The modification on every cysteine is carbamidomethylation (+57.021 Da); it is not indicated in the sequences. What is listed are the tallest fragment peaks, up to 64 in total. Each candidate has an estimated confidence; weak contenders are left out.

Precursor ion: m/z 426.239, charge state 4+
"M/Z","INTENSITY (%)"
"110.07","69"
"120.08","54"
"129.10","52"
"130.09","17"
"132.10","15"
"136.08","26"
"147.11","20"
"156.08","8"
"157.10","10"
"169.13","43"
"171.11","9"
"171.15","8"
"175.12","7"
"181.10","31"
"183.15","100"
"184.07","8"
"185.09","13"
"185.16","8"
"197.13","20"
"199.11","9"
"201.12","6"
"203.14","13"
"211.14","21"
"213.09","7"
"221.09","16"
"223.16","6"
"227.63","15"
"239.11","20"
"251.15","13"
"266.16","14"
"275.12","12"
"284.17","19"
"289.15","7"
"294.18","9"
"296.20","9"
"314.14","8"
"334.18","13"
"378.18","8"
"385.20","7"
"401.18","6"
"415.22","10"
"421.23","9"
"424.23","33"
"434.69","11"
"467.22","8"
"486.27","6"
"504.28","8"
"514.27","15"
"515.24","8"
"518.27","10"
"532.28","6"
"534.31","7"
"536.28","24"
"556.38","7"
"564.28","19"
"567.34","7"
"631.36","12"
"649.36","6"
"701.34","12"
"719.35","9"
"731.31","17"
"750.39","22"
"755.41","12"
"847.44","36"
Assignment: YGLPTLPLPSELHHK - very high, 99%
Theoretical neutral mass: 1700.9250 Da; Matched intensity: 41%; Backbone bonds with an ion: 9 of 14; Protein: Small ribosomal subunit protein uS7m (rsm7, Q7S6M9); Protein positions: 119-133; Protein's organism: Neurospora crassa; Precursor neutral mass: 1700.927 Da; Order not fixed by the main ion series: Y1-G2, P4-T5, L6-L8, S10-E11
Annotation: y1 = 147.11, y2 = 284.17, y3 = 421.23, y4 = 534.31, y6 = 750.39, y7 = 847.44, y7++ = 424.23, b2 = 221.09, b3 = 334.18, b5 = 532.28, y1-H2O = 129.10, y1-NH3 = 130.09, y2-H2O = 266.16, y7-H2O++ = 415.22, b5-H2O = 514.27, a5 = 504.28, int(PSE) = 314.14, int(SELH) = 467.22, int(PSELH) = 564.28, int(PSELHH) = 701.34, Imm-H = 110.07, Imm-Y = 136.08

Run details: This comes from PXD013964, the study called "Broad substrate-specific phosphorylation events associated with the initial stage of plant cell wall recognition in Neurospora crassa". This sample is of Neurospora crassa origin. The sample: strain: FGSC 2489; genotype: wild type; medium: Vogel's salts, pre-grown on 2% sucrose; treatment: D-galacturonic acid + L-rhamnose; dose: 1 mM each; time: 2 minute. Proteins were cut into peptides with trypsin. For these measurements the instrument was Q Exactive.